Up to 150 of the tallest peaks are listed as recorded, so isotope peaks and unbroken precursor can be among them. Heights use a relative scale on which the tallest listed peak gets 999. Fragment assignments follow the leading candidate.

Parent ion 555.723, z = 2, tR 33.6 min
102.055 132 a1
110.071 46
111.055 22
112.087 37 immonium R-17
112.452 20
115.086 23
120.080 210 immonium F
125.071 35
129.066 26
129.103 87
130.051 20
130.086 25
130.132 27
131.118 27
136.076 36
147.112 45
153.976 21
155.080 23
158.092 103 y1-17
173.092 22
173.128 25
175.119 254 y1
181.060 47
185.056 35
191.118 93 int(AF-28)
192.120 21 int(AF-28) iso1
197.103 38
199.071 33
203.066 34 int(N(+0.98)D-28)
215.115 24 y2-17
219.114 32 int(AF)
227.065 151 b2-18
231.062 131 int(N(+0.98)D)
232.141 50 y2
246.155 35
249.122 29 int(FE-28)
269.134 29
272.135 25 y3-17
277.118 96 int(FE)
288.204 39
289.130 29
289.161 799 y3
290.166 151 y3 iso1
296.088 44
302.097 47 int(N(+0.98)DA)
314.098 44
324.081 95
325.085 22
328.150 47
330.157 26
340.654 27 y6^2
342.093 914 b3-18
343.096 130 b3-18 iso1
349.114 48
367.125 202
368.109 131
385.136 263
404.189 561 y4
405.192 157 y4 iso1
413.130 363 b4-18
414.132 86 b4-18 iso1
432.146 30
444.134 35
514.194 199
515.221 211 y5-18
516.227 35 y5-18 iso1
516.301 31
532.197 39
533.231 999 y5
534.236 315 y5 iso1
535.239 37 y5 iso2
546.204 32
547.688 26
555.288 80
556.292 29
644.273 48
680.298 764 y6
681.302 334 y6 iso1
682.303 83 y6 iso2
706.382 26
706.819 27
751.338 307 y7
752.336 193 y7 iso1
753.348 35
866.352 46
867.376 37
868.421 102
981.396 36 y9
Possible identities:
1. EN(+0.98)DAFEDGGR (very high, 99%)
Mods: deamidation on N2
Monoisotopic mass: 1109.4261 Da
Protein: Optineurin (OPTN, Q96CV9)
Position in protein: 502-511
Protein's organism: Homo sapiens
Measured neutral mass: 1109.431 Da

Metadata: The biological source of the sample is Homo sapiens. Experimental condition: method: Q Exactive, LC-MS/MS. Cleaved with trypsin. The fragments were produced by HCD.